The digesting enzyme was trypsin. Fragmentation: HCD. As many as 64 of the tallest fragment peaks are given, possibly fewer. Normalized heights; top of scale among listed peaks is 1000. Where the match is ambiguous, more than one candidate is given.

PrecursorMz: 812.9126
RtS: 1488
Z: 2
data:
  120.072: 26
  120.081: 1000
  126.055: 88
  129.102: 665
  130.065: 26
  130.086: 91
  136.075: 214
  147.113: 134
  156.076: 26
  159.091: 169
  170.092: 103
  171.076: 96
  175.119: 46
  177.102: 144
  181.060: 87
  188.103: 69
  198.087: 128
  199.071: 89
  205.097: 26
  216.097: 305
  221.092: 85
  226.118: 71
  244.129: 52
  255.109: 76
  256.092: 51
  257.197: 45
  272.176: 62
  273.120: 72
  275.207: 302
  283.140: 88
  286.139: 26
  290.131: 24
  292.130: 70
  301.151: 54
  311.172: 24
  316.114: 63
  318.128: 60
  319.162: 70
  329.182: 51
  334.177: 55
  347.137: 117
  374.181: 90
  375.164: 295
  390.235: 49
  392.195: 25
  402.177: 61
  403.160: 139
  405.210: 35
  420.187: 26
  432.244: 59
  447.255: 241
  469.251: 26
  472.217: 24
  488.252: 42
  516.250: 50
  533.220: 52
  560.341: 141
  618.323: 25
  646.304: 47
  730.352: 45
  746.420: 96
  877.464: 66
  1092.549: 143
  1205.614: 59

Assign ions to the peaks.
120.081 imm F | 129.102 y1-H2O | 130.086 y1-NH3 | 147.113 y1 | 159.091 imm W | 177.102 internal GF-CO | 188.103 a2 | 198.087 b2-H2O | 199.071 b2-NH3 | 205.097 internal GF | 216.097 b2 | 244.129 internal DK | 255.109 b3-H2O | 256.092 b3-NH3 | 257.197 y2-H2O | 273.120 b3 | 275.207 y2 | 286.139 internal IGD | 290.131 internal MW-CO | 292.130 internal SGF | 301.151 internal GDK | 311.172 internal LSQ-H2O | 318.128 internal MW | 329.182 internal LSQ | 347.137 internal SQM | 390.235 y3 | 392.195 a4 | 402.177 b4-H2O | 403.160 b4-NH3 | 405.210 internal SGFL | 420.187 b4 | 447.255 y4 | 472.217 internal WIGD | 516.250 b5-NH3 | 533.220 internal SQMW | 560.341 y5 | 730.352 b7-H2O | 746.420 y6 | 877.464 y7 | 1092.549 y9

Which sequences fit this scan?
QSGFLSQMWIGDKK, 0.99

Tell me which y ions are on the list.
y1, y2, y3, y4, y5, y6, y7 and y9.